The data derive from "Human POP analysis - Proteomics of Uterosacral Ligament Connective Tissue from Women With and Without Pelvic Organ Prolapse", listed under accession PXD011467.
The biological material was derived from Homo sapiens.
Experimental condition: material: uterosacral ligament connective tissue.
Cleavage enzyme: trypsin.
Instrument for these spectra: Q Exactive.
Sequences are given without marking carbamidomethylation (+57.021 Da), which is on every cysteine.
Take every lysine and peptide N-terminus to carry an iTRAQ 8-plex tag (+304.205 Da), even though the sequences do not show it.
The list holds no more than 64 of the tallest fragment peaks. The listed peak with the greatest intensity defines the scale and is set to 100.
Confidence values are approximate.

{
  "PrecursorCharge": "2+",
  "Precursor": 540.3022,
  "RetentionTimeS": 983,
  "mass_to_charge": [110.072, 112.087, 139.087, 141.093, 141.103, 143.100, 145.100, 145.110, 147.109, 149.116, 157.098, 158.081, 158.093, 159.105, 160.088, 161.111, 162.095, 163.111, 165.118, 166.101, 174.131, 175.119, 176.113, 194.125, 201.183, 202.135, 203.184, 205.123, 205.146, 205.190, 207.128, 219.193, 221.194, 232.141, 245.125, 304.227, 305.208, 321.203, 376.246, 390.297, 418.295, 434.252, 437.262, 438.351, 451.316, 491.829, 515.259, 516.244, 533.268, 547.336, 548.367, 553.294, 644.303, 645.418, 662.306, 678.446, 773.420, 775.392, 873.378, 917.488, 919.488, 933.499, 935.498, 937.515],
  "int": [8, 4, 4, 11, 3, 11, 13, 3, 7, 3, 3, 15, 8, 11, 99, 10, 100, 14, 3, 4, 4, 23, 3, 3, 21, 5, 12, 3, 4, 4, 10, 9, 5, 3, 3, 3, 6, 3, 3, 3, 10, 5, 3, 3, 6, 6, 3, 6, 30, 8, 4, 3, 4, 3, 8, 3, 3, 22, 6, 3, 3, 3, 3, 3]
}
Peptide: IEPSSSR (confidence 75%)
Measured neutral mass: 1078.590 Da
Fragment assignments: 175.119 [y1], 533.268 [y5], 662.306 [y6], 418.295 [b1], 547.336 [b2], 158.093 [y1-NH3], 245.125 [y2-NH3], 515.259 [y5-H2O], 516.244 [y5-NH3], 644.303 [y6-H2O], 390.297 [a1], 112.087 [imm R-NH3]